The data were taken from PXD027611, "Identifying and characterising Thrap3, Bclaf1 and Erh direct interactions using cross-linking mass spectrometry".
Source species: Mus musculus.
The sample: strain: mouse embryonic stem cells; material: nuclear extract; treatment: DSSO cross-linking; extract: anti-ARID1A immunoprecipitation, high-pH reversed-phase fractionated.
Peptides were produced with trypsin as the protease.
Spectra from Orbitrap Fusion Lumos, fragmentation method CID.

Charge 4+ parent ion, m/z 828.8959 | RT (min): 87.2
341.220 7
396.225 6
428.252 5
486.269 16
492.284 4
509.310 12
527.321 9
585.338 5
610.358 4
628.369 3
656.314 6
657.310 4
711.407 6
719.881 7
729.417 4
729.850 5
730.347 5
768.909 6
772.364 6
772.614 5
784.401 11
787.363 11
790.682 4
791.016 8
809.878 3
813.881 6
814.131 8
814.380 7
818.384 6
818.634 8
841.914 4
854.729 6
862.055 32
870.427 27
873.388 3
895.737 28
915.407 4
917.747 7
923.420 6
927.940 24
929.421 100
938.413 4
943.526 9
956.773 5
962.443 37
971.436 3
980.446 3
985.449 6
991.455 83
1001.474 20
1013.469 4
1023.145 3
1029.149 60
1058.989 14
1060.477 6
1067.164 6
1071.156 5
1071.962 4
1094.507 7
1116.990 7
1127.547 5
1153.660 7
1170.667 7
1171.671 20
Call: no confident match